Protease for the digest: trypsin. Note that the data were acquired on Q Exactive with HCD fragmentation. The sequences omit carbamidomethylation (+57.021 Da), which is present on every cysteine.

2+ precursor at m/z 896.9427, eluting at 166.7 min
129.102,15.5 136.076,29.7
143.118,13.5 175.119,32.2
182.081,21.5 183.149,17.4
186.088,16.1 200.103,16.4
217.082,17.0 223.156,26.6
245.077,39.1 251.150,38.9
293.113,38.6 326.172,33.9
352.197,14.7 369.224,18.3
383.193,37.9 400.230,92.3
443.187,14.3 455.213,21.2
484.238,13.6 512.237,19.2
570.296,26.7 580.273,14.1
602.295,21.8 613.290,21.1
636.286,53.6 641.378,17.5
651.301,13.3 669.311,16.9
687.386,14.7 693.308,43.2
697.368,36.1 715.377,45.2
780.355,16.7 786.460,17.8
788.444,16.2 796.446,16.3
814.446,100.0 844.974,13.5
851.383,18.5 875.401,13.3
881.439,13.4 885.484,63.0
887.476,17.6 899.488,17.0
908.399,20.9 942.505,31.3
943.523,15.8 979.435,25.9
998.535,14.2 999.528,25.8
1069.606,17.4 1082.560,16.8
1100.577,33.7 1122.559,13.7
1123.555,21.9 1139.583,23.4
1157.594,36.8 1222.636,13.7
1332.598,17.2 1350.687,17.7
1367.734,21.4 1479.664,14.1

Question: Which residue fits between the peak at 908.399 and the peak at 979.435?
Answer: Observed difference: 71.036. Matching residue: alanine (A). Residue mass: 71.037.

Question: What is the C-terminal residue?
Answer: It is tyrosine (Y).

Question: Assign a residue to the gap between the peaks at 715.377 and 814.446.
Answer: A difference of 99.069 is observed; it matches valine (V), residue mass 99.068.

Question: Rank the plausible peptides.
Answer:
#1 HITYSLVAGGTGPLDEY	near certain, 99%

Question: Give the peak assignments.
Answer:
182.081 y1
636.286 y5
693.308 y6
851.383 y8
908.399 y9
979.435 y10
251.150 b2
352.197 b3
602.295 b5
715.377 b6
814.446 b7
885.484 b8
942.505 b9
999.528 b10
1100.577 b11
1157.594 b12
1367.734 b14
293.113 y2-H2O
697.368 b6-H2O
1082.560 b11-H2O
1139.583 b12-H2O
570.296 b12-H2O²⁺
223.156 a2
687.386 a6
186.088 int AGG
217.082 int DE-CO
245.077 int DE
326.172 int PLD
383.193 int GPLD
455.213 int PLDE
136.076 imm(Y)

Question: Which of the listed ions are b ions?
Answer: b2, b3, b5, b6, b7, b8, b9, b10, b11, b12 and b14.

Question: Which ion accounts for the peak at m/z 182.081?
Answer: The signal at m/z 182.081 corresponds to y1, namely the last residue (Y), charge 1+.

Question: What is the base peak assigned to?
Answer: Ion: b7. m/z: 814.446. Corresponds to the first 7 residues (HITYSLV), charge 1+.

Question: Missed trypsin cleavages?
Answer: It has none.